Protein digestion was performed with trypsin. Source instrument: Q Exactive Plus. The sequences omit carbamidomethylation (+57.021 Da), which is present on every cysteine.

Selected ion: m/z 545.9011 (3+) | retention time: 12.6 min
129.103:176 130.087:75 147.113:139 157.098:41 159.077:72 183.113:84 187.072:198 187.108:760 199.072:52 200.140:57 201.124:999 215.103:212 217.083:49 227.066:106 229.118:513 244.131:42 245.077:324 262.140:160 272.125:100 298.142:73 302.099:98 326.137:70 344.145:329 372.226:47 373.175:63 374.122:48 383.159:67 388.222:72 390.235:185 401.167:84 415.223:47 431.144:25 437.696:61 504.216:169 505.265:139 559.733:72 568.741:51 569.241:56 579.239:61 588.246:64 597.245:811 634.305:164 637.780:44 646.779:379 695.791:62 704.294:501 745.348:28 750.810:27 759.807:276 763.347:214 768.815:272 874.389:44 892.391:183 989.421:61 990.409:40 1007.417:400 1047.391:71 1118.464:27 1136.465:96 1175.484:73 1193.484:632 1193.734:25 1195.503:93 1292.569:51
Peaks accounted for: 147.113 [y1 +K]; 262.140 [y2 +D]; 390.235 [y3 +K]; 505.265 [y4 +D]; 634.305 [y5 +E]; 763.347 [y6 +E]; 892.391 [y7 +E]; 1007.417 [y8 +D]; 504.216 [y8 2+]; 1136.465 [y9 +E]; 1193.484 [y10 +G]; 597.245 [y10 2+]; 646.779 [y11 2+ +V]; 704.294 [y12 2+ +D]; 768.815 [y13 2+ +E]; 229.118 [b2 +VE]; 344.145 [b3 +D]; 129.103 [y1-H2O]; 130.087 [y1-NH3]; 244.131 [y2-H2O]; 372.226 [y3-H2O]; 187.108 [y3-NH3 2+]; 373.175 [y6-H2O 2+]; 874.389 [y7-H2O]; 437.696 [y7-H2O 2+]; 559.733 [y9-H2O 2+]; 588.246 [y10-H2O 2+]; 637.780 [y11-H2O 2+]; 759.807 [y13-H2O 2+]; 326.137 [b3-H2O]; 201.124 [a2]; 157.098 [internal-VG]; 159.077 [internal-GE-CO]; 187.072 [internal-GE]; 215.103 [internal-DV]; 217.083 [internal-ED-CO]; 227.066 [internal-ED-H2O]; 245.077 [internal-ED]; 272.125 [internal-DVG]; 302.099 [internal-GED]; 374.122 [internal-EDE]; 401.167 [internal-EDVG]; 431.144 [internal-GEDE]
Best candidate: VEDVGEDEEEDKDK (confidence 0.99)
Mods: none; Formula: C65H102N16O33; Backbone bonds with an ion: 13 of 13; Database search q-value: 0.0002; Measured neutral mass: 1634.681 Da